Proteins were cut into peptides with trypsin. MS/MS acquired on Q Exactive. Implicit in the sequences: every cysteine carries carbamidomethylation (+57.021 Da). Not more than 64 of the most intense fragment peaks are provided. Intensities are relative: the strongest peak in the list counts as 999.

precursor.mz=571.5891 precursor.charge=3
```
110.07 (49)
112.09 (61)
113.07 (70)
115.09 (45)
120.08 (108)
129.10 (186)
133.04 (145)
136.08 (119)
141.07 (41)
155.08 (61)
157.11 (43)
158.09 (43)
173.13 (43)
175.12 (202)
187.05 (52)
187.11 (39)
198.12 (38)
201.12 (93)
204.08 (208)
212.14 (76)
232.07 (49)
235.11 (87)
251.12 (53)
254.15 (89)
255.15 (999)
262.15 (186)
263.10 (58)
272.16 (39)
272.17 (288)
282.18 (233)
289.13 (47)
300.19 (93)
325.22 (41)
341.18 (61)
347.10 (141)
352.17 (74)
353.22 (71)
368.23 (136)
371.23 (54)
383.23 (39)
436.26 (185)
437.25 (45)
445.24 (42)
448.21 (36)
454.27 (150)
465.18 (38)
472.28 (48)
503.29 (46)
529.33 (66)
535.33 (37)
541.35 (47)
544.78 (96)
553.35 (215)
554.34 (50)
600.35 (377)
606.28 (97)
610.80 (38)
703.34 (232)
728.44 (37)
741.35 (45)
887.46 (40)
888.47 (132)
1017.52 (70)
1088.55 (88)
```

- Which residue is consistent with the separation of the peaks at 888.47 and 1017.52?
  With a residue mass of 129.04, glutamate (E) matches the gap of 129.05.

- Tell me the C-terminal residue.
  The residue is arginine (R).

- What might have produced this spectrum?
  CADFMAECKPQVTR [99%]

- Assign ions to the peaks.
  175.12 -> y(1) +R; 503.29 -> y(4) +QVT; 600.35 -> y(5) +P; 728.44 -> y(6) +K; 888.47 -> y(7) +C; 1017.52 -> y(8) +E; 1088.55 -> y(9) +A; 544.78 -> y(9)^2; 741.35 -> y(12)^2 +DFM; 232.07 -> b(2) +CA; 347.10 -> b(3) +D; 157.11 -> y(1)-18; 158.09 -> y(1)-17; 133.04 -> a(1); 204.08 -> a(2); 465.18 -> int(ADFM); 112.09 -> immonium R-17; 120.08 -> immonium F

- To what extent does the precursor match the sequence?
  The calculated m/z equals 571.5900; accordingly, the error equals -1.5 ppm.